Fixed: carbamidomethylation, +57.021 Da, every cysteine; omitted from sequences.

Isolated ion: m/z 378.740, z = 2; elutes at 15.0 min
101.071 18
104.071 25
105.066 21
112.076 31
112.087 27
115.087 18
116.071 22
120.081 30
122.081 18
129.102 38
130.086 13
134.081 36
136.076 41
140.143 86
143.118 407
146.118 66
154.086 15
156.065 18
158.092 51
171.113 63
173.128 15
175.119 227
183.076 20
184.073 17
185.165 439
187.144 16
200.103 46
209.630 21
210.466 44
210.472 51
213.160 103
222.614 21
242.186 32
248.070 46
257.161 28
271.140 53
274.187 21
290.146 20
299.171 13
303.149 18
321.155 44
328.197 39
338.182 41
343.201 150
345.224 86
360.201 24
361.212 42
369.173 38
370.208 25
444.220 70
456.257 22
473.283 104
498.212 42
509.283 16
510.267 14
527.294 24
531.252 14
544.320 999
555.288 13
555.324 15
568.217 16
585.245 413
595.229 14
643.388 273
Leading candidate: IVAQAVR
Certainty: firm, 99%
Chemical formula: C33H61N11O9
Theoretical neutral mass: 755.4654 Da
Share of listed intensity explained: 64%
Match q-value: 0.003
Measured neutral mass: 755.465 Da
Fragment annotation:
101.071: immonium Q
112.087: immonium R-NH3
143.118: internal VA-CO
158.092: y1-NH3
171.113: internal VA
175.119: y1
185.165: a2
200.103: internal AQ
213.160: b2
257.161: y2-NH3
271.140: internal AQA
274.187: y2
299.171: internal VAQ
328.197: y3-NH3
345.224: y3
370.208: internal VAQA
456.257: y4-NH3
473.283: y4
527.294: y5-NH3
544.320: y5
643.388: y6

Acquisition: Sample conditions: material: paint reconstruction (mock-up). Digestion: trypsin. The data were collected using HCD fragmentation.